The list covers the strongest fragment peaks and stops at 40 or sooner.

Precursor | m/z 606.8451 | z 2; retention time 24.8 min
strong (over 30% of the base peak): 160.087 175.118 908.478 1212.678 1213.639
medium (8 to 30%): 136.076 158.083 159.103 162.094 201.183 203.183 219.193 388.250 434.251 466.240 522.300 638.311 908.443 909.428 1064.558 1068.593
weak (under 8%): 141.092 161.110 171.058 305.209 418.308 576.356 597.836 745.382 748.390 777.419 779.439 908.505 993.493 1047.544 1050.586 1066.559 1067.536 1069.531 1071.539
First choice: (+304.21)-TAVDTVFR (fairly high)
Modifications: an iTRAQ 8-plex tag on the N-terminus | Chemical formula: C47[13C]7H89N14[15N]O16 | Calculated mass: 1211.6817 Da | Precursor mass error: -5.0 ppm | Intensity explained: 10% | Bond coverage: 3 of 7 | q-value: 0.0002 | Observed mass: 1211.676 Da
Peak annotations: y(1) 175.118, y(4) 522.300, b(3) 576.356, precursor-H2O++ 597.836

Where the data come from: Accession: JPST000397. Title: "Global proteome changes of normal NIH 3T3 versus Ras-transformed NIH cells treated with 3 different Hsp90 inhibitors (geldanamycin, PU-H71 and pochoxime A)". Sampled organism(s): Mus musculus. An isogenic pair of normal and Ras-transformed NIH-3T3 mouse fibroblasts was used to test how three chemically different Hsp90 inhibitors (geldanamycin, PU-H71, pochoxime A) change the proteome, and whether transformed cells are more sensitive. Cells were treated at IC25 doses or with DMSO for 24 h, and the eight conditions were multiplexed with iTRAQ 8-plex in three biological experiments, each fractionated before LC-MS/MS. Sample details: material: cultured fibroblast cells; time: 24 h treatment; medium: DMEM with 10% fetal bovine serum; mixed in run: normal NIH-3T3 and Ras-transformed NIH-3T3 cells treated with vehicle (DMSO), geldanamycin, PU-H71 or pochoxime A. Cleavage enzyme: trypsin. For these measurements the instrument was TripleTOF 5600.